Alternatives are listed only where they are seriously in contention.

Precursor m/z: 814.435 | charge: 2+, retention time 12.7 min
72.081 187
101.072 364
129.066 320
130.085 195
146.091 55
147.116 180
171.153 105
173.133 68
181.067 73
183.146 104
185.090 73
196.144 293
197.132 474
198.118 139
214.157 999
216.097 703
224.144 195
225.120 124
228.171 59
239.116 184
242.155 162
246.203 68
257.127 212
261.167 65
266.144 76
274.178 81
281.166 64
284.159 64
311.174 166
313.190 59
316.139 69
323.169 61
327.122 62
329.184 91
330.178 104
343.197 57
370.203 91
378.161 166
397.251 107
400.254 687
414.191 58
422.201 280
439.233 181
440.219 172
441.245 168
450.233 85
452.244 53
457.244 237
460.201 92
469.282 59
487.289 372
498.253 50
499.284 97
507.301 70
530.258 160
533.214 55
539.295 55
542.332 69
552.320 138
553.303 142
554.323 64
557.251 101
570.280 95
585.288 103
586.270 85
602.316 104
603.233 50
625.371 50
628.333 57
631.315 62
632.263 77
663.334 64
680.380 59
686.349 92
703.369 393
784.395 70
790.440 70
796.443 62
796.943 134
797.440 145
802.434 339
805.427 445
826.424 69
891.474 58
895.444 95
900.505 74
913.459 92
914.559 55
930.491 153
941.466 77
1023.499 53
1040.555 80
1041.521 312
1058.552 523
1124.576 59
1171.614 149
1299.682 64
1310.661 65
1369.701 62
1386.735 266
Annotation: 147.12 -> y1; 400.25 -> y4; 487.29 -> y5; 602.32 -> y6; 703.37 -> y7; 802.43 -> y8; 930.49 -> y9; 1058.55 -> y10; 1171.61 -> y11; 1299.68 -> y12; 1386.74 -> y13; 242.16 -> b2; 329.18 -> b3; 457.24 -> b4; 826.42 -> b7; 130.09 -> y1-NH3; 228.17 -> y2-H2O; 469.28 -> y5-H2O; 585.29 -> y6-NH3; 686.35 -> y7-NH3; 784.40 -> y8-H2O; 913.46 -> y9-NH3; 1040.56 -> y10-H2O; 1041.52 -> y10-NH3; 1369.70 -> y13-NH3; 224.14 -> b2-H2O; 225.12 -> b2-NH3; 311.17 -> b3-H2O; 439.23 -> b4-H2O; 440.22 -> b4-NH3; 552.32 -> b5-H2O; 553.30 -> b5-NH3; 680.38 -> b6-H2O; 1124.58 -> b10-NH3; 101.07 -> a1; 214.16 -> a2; 805.43 -> precursor-H2O^2; 185.09 -> internal-SP; 216.10 -> internal-SQ; 257.13 -> internal-QQ; 72.08 -> imm(V)
Leading candidate: QISQIQQVTDSPGVK
Posterior probability: 99%
Modified residues: none | Formula: C69H118N20O25 | Explained intensity: 61% | Backbone bonds with an ion: 11 of 14 | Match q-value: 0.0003 | Precursor neutral mass: 1626.855 Da | Order not fixed by the main ion series: Q1-I2, P12-V14

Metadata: This sample is of Apis mellifera origin. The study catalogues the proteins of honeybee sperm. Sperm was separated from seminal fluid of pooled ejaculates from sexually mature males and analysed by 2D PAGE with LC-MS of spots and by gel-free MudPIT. Conditions of this sample: material: sperm; time: adult male, 2-3 weeks after emergence; method: MudPIT, strong cation exchange then C18, Agilent QTOF. The protease used was trypsin.